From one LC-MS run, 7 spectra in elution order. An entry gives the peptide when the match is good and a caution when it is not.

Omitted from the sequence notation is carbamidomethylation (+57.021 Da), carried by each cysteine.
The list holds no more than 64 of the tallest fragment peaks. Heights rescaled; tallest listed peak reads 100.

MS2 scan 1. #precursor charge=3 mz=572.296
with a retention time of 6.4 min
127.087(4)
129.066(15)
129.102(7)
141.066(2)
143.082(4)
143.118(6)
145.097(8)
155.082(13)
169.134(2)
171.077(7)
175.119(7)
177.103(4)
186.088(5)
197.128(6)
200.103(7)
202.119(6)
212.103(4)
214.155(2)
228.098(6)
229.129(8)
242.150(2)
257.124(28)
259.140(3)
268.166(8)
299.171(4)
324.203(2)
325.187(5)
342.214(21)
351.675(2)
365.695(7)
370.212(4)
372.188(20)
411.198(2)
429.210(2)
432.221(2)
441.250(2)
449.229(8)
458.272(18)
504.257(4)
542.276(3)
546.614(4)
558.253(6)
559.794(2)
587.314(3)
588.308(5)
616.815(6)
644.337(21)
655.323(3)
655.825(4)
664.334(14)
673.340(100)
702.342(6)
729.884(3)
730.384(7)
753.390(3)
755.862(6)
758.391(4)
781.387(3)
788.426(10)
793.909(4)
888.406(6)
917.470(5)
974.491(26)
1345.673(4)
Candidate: QLQLEDKQEDLEAR - 35%
Observed mass: 1713.866 Da
Interpreted peaks:
127.087(4) (n/a)
129.066(15) (n/a)
129.102(7) (n/a)
141.066(2) (n/a)
143.082(4) (n/a)
143.118(6) (n/a)
145.097(8) (n/a)
155.082(13) (n/a)
169.134(2) (n/a)
171.077(7) (n/a)
175.119(7) (y1)
177.103(4) (n/a)
186.088(5) (n/a)
197.128(6) (n/a)
200.103(7) (n/a)
202.119(6) (n/a)
212.103(4) (n/a)
214.155(2) (a2)
228.098(6) (n/a)
229.129(8) (y2-NH3)
242.150(2) (b2)
257.124(28) (n/a)
259.140(3) (n/a)
268.166(8) (n/a)
299.171(4) (n/a)
324.203(2) (n/a)
325.187(5) (n/a)
342.214(21) (a3)
351.675(2) (n/a)
365.695(7) (n/a)
370.212(4) (b3)
372.188(20) (internal DKQ)
411.198(2) (n/a)
429.210(2) (n/a)
432.221(2) (n/a)
441.250(2) (n/a)
449.229(8) (y11^3)
458.272(18) (n/a)
504.257(4) (n/a)
542.276(3) (n/a)
546.614(4) (n/a)
558.253(6) (n/a)
559.794(2) (n/a)
587.314(3) (n/a)
588.308(5) (n/a)
616.815(6) (n/a)
644.337(21) (n/a)
655.323(3) (n/a)
655.825(4) (n/a)
664.334(14) (y11-H2O^2)
673.340(100) (y11^2)
702.342(6) (n/a)
729.884(3) (n/a)
730.384(7) (n/a)
753.390(3) (n/a)
755.862(6) (n/a)
758.391(4) (n/a)
781.387(3) (n/a)
788.426(10) (n/a)
793.909(4) (y13^2)
888.406(6) (n/a)
917.470(5) (n/a)
974.491(26) (n/a)
1345.673(4) (y11)

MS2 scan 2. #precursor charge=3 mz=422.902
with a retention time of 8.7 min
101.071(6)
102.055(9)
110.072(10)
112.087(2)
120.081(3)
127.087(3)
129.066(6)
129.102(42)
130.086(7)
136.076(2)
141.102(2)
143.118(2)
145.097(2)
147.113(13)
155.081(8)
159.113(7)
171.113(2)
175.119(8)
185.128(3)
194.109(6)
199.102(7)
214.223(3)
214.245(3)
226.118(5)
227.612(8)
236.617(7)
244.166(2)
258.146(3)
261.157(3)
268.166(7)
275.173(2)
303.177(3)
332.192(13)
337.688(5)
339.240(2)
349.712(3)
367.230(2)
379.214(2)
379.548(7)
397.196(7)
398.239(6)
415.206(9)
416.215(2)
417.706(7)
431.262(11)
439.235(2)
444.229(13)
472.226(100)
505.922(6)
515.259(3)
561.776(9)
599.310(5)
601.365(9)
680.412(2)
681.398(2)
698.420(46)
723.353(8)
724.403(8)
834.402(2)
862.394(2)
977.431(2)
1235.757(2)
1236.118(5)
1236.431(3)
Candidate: RGNSGPPGIVGQK - 99%
Calculated monoisotopic mass: 1265.6840 Da | Intensity explained: 69% | Protein match: Collagen alpha-3(VI) chain (COL6A3, P12111) | Protein's organism: Homo sapiens | Observed mass: 1265.684 Da
Interpreted peaks:
101.071(6) (Q immonium)
102.055(9) (n/a)
110.072(10) (n/a)
112.087(2) (R-NH3 immonium)
120.081(3) (n/a)
127.087(3) (internal GP-CO)
129.066(6) (n/a)
129.102(42) (y1-H2O)
130.086(7) (y1-NH3)
136.076(2) (n/a)
141.102(2) (n/a)
143.118(2) (internal GI-CO)
145.097(2) (n/a)
147.113(13) (y1)
155.081(8) (internal GP)
159.113(7) (n/a)
171.113(2) (internal GI)
175.119(8) (n/a)
185.128(3) (n/a)
194.109(6) (n/a)
199.102(7) (b4-H2O^2)
214.223(3) (n/a)
214.245(3) (n/a)
226.118(5) (n/a)
227.612(8) (b5-H2O^2)
236.617(7) (b5^2)
244.166(2) (n/a)
258.146(3) (y2-NH3)
261.157(3) (n/a)
268.166(7) (internal PGI)
275.173(2) (y2)
303.177(3) (n/a)
332.192(13) (y3)
337.688(5) (n/a)
339.240(2) (n/a)
349.712(3) (y7^2)
367.230(2) (n/a)
379.214(2) (n/a)
379.548(7) (n/a)
397.196(7) (b4-H2O)
398.239(6) (y8^2)
415.206(9) (b4)
416.215(2) (n/a)
417.706(7) (n/a)
431.262(11) (y4)
439.235(2) (n/a)
444.229(13) (a5)
472.226(100) (b5)
505.922(6) (n/a)
515.259(3) (n/a)
561.776(9) (n/a)
599.310(5) (n/a)
601.365(9) (y6)
680.412(2) (n/a)
681.398(2) (y7-NH3)
698.420(46) (y7)
723.353(8) (b8)
724.403(8) (n/a)
834.402(2) (n/a)
862.394(2) (n/a)
977.431(2) (n/a)
1235.757(2) (n/a)
1236.118(5) (n/a)
1236.431(3) (n/a)

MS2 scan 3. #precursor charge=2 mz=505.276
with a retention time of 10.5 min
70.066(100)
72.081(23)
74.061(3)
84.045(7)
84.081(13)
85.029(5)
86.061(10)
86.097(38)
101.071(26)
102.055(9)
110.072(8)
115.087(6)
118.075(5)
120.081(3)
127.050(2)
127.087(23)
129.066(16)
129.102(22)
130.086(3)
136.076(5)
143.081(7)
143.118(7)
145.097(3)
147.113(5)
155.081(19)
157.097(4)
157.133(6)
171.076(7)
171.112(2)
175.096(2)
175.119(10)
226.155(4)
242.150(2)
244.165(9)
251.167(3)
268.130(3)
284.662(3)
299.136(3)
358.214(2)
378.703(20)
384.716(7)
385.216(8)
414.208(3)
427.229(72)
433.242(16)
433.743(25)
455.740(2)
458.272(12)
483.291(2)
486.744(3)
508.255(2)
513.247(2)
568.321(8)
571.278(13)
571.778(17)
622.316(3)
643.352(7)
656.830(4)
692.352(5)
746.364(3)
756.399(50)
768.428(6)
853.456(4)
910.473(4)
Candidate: VGPVGDPGRR - 35%
Observed mass: 1008.537 Da
Interpreted peaks:
70.066(100) (P immonium)
72.081(23) (V immonium)
74.061(3) (n/a)
84.045(7) (n/a)
84.081(13) (n/a)
85.029(5) (n/a)
86.061(10) (n/a)
86.097(38) (n/a)
101.071(26) (n/a)
102.055(9) (n/a)
110.072(8) (n/a)
115.087(6) (n/a)
118.075(5) (n/a)
120.081(3) (n/a)
127.050(2) (n/a)
127.087(23) (n/a)
129.066(16) (n/a)
129.102(22) (a2)
130.086(3) (n/a)
136.076(5) (n/a)
143.081(7) (n/a)
143.118(7) (n/a)
145.097(3) (n/a)
147.113(5) (n/a)
155.081(19) (n/a)
157.097(4) (b2)
157.133(6) (n/a)
171.076(7) (n/a)
171.112(2) (n/a)
175.096(2) (n/a)
175.119(10) (y1)
226.155(4) (a3)
242.150(2) (n/a)
244.165(9) (n/a)
251.167(3) (n/a)
268.130(3) (n/a)
284.662(3) (n/a)
299.136(3) (n/a)
358.214(2) (n/a)
378.703(20) (y7^2)
384.716(7) (n/a)
385.216(8) (n/a)
414.208(3) (n/a)
427.229(72) (y8^2)
433.242(16) (n/a)
433.743(25) (n/a)
455.740(2) (y9^2)
458.272(12) (n/a)
483.291(2) (n/a)
486.744(3) (n/a)
508.255(2) (n/a)
513.247(2) (n/a)
568.321(8) (n/a)
571.278(13) (n/a)
571.778(17) (n/a)
622.316(3) (b7)
643.352(7) (n/a)
656.830(4) (n/a)
692.352(5) (n/a)
746.364(3) (n/a)
756.399(50) (y7)
768.428(6) (n/a)
853.456(4) (y8)
910.473(4) (y9)

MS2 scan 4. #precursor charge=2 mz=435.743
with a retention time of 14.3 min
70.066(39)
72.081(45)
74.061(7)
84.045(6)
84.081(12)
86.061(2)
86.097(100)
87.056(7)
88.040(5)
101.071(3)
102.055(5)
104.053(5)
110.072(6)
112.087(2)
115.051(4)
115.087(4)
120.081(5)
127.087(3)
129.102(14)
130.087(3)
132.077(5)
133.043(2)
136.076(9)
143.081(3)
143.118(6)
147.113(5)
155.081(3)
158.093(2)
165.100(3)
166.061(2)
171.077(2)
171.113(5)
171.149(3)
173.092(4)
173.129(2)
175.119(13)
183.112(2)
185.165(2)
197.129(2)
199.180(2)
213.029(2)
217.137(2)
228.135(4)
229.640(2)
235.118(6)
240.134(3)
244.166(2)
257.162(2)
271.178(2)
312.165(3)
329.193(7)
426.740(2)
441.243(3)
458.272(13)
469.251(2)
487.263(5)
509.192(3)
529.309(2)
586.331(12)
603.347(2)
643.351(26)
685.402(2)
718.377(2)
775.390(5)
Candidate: SPKAPGTGR - 55%
Observed mass: 869.471 Da
Interpreted peaks:
70.066(39) (P immonium)
72.081(45) (n/a)
74.061(7) (T immonium)
84.045(6) (n/a)
84.081(12) (K-NH3 immonium)
86.061(2) (n/a)
86.097(100) (n/a)
87.056(7) (n/a)
88.040(5) (n/a)
101.071(3) (n/a)
102.055(5) (n/a)
104.053(5) (n/a)
110.072(6) (n/a)
112.087(2) (R-NH3 immonium)
115.051(4) (n/a)
115.087(4) (n/a)
120.081(5) (n/a)
127.087(3) (n/a)
129.102(14) (n/a)
130.087(3) (n/a)
132.077(5) (n/a)
133.043(2) (n/a)
136.076(9) (n/a)
143.081(3) (n/a)
143.118(6) (n/a)
147.113(5) (n/a)
155.081(3) (n/a)
158.093(2) (y1-NH3)
165.100(3) (n/a)
166.061(2) (n/a)
171.077(2) (n/a)
171.113(5) (n/a)
171.149(3) (n/a)
173.092(4) (n/a)
173.129(2) (n/a)
175.119(13) (y1)
183.112(2) (n/a)
185.165(2) (n/a)
197.129(2) (n/a)
199.180(2) (n/a)
213.029(2) (n/a)
217.137(2) (n/a)
228.135(4) (n/a)
229.640(2) (n/a)
235.118(6) (n/a)
240.134(3) (n/a)
244.166(2) (n/a)
257.162(2) (n/a)
271.178(2) (n/a)
312.165(3) (n/a)
329.193(7) (n/a)
426.740(2) (precursor-H2O^2)
441.243(3) (n/a)
458.272(13) (n/a)
469.251(2) (y5-H2O)
487.263(5) (y5)
509.192(3) (n/a)
529.309(2) (n/a)
586.331(12) (n/a)
603.347(2) (n/a)
643.351(26) (n/a)
685.402(2) (n/a)
718.377(2) (n/a)
775.390(5) (n/a)
Probably co-isolated: NCPHIVVGTPGR, 3+, precursor 436.23. Ions: y3 329.193, b4 509.192, y6 586.331, y7 685.402

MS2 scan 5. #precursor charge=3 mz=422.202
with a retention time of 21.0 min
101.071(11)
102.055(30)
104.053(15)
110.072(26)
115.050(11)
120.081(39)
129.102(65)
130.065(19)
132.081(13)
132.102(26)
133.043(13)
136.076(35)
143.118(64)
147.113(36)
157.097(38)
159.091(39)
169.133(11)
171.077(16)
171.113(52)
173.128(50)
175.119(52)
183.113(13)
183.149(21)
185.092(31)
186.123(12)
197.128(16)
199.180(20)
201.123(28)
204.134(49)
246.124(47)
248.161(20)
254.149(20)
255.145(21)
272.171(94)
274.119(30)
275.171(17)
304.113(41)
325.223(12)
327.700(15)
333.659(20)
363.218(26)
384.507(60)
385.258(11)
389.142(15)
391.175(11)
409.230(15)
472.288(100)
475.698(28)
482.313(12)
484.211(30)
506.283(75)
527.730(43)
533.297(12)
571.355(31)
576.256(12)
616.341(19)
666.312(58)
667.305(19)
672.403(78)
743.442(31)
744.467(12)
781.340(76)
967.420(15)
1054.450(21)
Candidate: LPSWDCPHPR - 99%
Calculated monoisotopic mass: 1263.5819 Da | Intensity explained: 37% | Protein match: CCN family member 5 (CCN5, O76076) | Protein's organism: Homo sapiens | Observed mass: 1263.584 Da
Interpreted peaks:
101.071(11) (n/a)
102.055(30) (n/a)
104.053(15) (n/a)
110.072(26) (H immonium)
115.050(11) (n/a)
120.081(39) (n/a)
129.102(65) (n/a)
130.065(19) (n/a)
132.081(13) (n/a)
132.102(26) (n/a)
133.043(13) (C(cam) immonium)
136.076(35) (n/a)
143.118(64) (n/a)
147.113(36) (n/a)
157.097(38) (n/a)
159.091(39) (W immonium)
169.133(11) (n/a)
171.077(16) (n/a)
171.113(52) (n/a)
173.128(50) (n/a)
175.119(52) (y1)
183.113(13) (n/a)
183.149(21) (a2)
185.092(31) (n/a)
186.123(12) (n/a)
197.128(16) (n/a)
199.180(20) (n/a)
201.123(28) (n/a)
204.134(49) (n/a)
246.124(47) (n/a)
248.161(20) (n/a)
254.149(20) (n/a)
255.145(21) (y2-NH3)
272.171(94) (y2)
274.119(30) (n/a)
275.171(17) (n/a)
304.113(41) (n/a)
325.223(12) (n/a)
327.700(15) (n/a)
333.659(20) (y5^2)
363.218(26) (n/a)
384.507(60) (y9^3)
385.258(11) (n/a)
389.142(15) (internal SWD)
391.175(11) (y6^2)
409.230(15) (y3)
472.288(100) (n/a)
475.698(28) (y7-NH3^2)
482.313(12) (n/a)
484.211(30) (y7^2)
506.283(75) (y4)
527.730(43) (y8^2)
533.297(12) (n/a)
571.355(31) (n/a)
576.256(12) (y9^2)
616.341(19) (n/a)
666.312(58) (y5)
667.305(19) (n/a)
672.403(78) (n/a)
743.442(31) (n/a)
744.467(12) (n/a)
781.340(76) (y6)
967.420(15) (y7)
1054.450(21) (y8)

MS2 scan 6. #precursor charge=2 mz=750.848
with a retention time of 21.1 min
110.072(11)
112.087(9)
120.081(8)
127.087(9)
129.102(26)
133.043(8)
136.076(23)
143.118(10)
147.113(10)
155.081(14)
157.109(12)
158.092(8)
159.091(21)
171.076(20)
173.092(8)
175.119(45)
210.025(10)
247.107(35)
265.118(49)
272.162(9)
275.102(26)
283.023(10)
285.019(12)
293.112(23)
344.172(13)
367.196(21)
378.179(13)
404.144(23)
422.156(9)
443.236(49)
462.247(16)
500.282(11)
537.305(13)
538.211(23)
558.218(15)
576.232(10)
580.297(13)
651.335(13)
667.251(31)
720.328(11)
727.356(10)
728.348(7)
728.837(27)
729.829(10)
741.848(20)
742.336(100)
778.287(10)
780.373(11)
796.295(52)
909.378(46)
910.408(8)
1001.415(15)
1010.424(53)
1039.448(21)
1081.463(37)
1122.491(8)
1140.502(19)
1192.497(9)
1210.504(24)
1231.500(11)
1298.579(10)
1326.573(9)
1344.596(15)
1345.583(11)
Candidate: RLTESYCETWR - 99%
Calculated monoisotopic mass: 1499.6827 Da | Intensity explained: 32% | Protein match: Collagen alpha-1(XVIII) chain (COL18A1, P39060) | Protein's organism: Homo sapiens | Observed mass: 1499.681 Da
Interpreted peaks:
110.072(11) (n/a)
112.087(9) (R-NH3 immonium)
120.081(8) (n/a)
127.087(9) (n/a)
129.102(26) (n/a)
133.043(8) (C(cam) immonium)
136.076(23) (Y immonium)
143.118(10) (n/a)
147.113(10) (n/a)
155.081(14) (n/a)
157.109(12) (y1-H2O)
158.092(8) (y1-NH3)
159.091(21) (W immonium)
171.076(20) (n/a)
173.092(8) (n/a)
175.119(45) (y1)
210.025(10) (n/a)
247.107(35) (n/a)
265.118(49) (n/a)
272.162(9) (n/a)
275.102(26) (n/a)
283.023(10) (n/a)
285.019(12) (n/a)
293.112(23) (n/a)
344.172(13) (y2-NH3)
367.196(21) (n/a)
378.179(13) (n/a)
404.144(23) (n/a)
422.156(9) (n/a)
443.236(49) (n/a)
462.247(16) (y3)
500.282(11) (b4)
537.305(13) (n/a)
538.211(23) (n/a)
558.218(15) (n/a)
576.232(10) (n/a)
580.297(13) (n/a)
651.335(13) (n/a)
667.251(31) (n/a)
720.328(11) (n/a)
727.356(10) (n/a)
728.348(7) (n/a)
728.837(27) (n/a)
729.829(10) (n/a)
741.848(20) (precursor-H2O^2)
742.336(100) (precursor-NH3^2)
778.287(10) (n/a)
780.373(11) (n/a)
796.295(52) (n/a)
909.378(46) (n/a)
910.408(8) (b7)
1001.415(15) (y7)
1010.424(53) (n/a)
1039.448(21) (b8)
1081.463(37) (n/a)
1122.491(8) (b9-H2O)
1140.502(19) (b9)
1192.497(9) (n/a)
1210.504(24) (n/a)
1231.500(11) (y9)
1298.579(10) (a10)
1326.573(9) (b10)
1344.596(15) (y10)
1345.583(11) (n/a)

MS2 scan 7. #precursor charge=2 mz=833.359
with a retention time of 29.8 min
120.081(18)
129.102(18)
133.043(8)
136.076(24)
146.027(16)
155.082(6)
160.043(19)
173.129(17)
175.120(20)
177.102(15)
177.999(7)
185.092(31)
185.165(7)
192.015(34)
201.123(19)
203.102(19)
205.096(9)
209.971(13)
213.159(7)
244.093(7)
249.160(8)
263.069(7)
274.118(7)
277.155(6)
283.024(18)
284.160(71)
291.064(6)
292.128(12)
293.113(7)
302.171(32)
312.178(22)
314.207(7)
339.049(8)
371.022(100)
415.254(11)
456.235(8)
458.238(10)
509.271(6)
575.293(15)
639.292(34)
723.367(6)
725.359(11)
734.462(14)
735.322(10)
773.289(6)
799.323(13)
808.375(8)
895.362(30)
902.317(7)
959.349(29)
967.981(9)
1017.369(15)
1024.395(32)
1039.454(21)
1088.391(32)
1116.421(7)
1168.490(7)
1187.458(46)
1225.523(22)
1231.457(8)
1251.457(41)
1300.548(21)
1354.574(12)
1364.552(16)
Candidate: TTVLYECCPGYM(+15.99)R - 98%
Calculated monoisotopic mass: 1664.6997 Da | Intensity explained: 45% | Protein match: Periostin (POSTN, Q15063) | Protein's organism: Homo sapiens | Observed mass: 1664.703 Da
Interpreted peaks:
120.081(18) (n/a)
129.102(18) (n/a)
133.043(8) (C(cam) immonium)
136.076(24) (Y immonium)
146.027(16) (n/a)
155.082(6) (n/a)
160.043(19) (n/a)
173.129(17) (n/a)
175.120(20) (y1)
177.102(15) (n/a)
177.999(7) (n/a)
185.092(31) (b2-H2O)
185.165(7) (n/a)
192.015(34) (n/a)
201.123(19) (n/a)
203.102(19) (b2)
205.096(9) (n/a)
209.971(13) (n/a)
213.159(7) (n/a)
244.093(7) (n/a)
249.160(8) (n/a)
263.069(7) (n/a)
274.118(7) (n/a)
277.155(6) (n/a)
283.024(18) (n/a)
284.160(71) (b3-H2O)
291.064(6) (n/a)
292.128(12) (n/a)
293.113(7) (n/a)
302.171(32) (b3)
312.178(22) (n/a)
314.207(7) (internal TVL)
339.049(8) (n/a)
371.022(100) (n/a)
415.254(11) (b4)
456.235(8) (n/a)
458.238(10) (n/a)
509.271(6) (n/a)
575.293(15) (y5-CH4SO)
639.292(34) (y5)
723.367(6) (n/a)
725.359(11) (n/a)
734.462(14) (n/a)
735.322(10) (y6-CH4SO)
773.289(6) (n/a)
799.323(13) (y6)
808.375(8) (n/a)
895.362(30) (n/a)
902.317(7) (n/a)
959.349(29) (y7)
967.981(9) (n/a)
1017.369(15) (n/a)
1024.395(32) (y8-CH4SO)
1039.454(21) (n/a)
1088.391(32) (y8)
1116.421(7) (n/a)
1168.490(7) (n/a)
1187.458(46) (y9-CH4SO)
1225.523(22) (n/a)
1231.457(8) (n/a)
1251.457(41) (y9)
1300.548(21) (y10-CH4SO)
1354.574(12) (n/a)
1364.552(16) (y10)

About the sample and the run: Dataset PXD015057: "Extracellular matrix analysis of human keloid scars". The sample material stems from Homo sapiens. Discovery proteomics comparing the extracellular matrix of keloid dermis with normal scar and normal skin dermis, to describe qualitative matrix differences in pathological scarring. Each tissue was sequentially extracted, and the salt-soluble (NaCl) and integral guanidine-soluble (GuHCl) fractions were analysed separately. Sample details: material: dermis (de-epithelialized skin); extract: 0.5 M sodium chloride (loosely bound ECM fraction). Peptides were generated by digestion with trypsin. For these measurements the instrument was Q Exactive.